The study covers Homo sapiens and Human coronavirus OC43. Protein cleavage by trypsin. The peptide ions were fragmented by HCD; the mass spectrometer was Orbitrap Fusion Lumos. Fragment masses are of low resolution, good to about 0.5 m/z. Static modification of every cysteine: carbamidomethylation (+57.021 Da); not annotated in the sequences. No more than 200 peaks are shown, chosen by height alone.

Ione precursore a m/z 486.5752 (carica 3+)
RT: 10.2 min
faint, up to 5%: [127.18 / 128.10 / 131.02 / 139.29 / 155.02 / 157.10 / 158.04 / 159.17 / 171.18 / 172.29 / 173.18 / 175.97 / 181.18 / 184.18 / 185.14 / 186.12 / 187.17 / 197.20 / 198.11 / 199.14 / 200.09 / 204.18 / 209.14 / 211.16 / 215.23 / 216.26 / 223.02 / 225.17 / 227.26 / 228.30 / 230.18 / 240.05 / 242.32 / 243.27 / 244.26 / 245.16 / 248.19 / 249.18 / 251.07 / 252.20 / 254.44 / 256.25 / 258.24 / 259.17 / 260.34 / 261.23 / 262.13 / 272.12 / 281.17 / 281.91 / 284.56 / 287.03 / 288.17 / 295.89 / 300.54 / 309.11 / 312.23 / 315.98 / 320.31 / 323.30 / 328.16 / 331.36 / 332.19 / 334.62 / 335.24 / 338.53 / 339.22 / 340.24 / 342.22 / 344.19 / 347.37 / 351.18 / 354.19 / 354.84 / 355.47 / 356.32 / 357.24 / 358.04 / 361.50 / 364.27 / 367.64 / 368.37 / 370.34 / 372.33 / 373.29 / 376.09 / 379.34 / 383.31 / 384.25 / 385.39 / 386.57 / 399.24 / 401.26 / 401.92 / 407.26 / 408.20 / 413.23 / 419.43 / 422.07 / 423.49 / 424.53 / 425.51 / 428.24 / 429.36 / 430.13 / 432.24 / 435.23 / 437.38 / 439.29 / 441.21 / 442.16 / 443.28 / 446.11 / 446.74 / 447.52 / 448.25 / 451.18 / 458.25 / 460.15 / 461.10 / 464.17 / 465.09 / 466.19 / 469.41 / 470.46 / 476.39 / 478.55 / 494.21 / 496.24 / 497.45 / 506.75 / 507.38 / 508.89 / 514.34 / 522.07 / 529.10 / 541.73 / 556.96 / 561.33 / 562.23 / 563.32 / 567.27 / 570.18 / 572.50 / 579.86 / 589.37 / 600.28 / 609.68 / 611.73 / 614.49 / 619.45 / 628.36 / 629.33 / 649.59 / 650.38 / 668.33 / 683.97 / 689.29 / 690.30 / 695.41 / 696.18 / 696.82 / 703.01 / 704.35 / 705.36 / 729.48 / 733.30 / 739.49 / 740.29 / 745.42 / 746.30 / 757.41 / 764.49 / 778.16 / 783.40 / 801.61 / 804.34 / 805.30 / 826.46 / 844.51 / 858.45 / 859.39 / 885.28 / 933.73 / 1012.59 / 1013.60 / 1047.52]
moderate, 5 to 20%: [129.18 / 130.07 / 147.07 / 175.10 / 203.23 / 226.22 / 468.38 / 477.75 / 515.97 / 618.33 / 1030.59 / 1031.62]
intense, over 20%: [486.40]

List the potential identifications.
TTPKPEDAGPESTK, high

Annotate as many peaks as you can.
147.07 is y1; 248.19 is y2; 335.24 is y3; 561.33 is y5; 281.17 is y5++; 618.33 is y6; 689.29 is y7; 804.34 is y8; 1030.59 is y10; 515.97 is y10++; 579.86 is y11++; 628.36 is y12++; 203.23 is b2; 428.24 is b4; 385.39 is b7++; 129.18 is y1-H2O; 230.18 is y2-H2O; 175.10 is a2; 562.23 is y5 M+1; 619.45 is y6 M+1; 690.30 is y7 M+1; 805.30 is y8 M+1; 1031.62 is y10 M+1